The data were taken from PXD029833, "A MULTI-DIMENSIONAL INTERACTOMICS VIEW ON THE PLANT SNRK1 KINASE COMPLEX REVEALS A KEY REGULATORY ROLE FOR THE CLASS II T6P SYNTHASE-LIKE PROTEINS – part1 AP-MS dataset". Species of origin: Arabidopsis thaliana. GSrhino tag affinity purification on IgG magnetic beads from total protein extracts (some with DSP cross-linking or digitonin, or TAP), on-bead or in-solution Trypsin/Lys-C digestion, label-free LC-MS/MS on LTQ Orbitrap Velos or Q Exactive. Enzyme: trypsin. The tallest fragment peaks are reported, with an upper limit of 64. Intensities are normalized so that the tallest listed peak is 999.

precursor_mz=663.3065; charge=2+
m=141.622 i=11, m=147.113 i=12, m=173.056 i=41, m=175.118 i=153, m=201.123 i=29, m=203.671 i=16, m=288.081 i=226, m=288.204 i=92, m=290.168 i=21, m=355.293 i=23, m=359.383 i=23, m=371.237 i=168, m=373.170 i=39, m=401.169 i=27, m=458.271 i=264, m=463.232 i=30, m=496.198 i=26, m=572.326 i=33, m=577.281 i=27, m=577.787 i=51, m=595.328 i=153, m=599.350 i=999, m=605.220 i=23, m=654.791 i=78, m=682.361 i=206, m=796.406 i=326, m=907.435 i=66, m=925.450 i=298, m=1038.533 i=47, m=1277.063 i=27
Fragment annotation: 175.118: y1, 371.237: y3, 458.271: y4, 595.328: y5, 682.361: y6, 796.406: y7, 925.450: y8, 463.232: y8^2, 1038.533: y9, 577.281: y10^2, 173.056: b2, 288.081: b3, 401.169: b4, 907.435: y8-H2O, 373.170: a4, 654.791: parent-NH3^2
Leading candidate: GDDLENSHSPVR [confident, 99%]
Modifications: none
Theoretical neutral mass: 1324.6008 Da
Backbone bonds with an ion: 9 of 11
Order taken from the database: G1-D2, P10-V11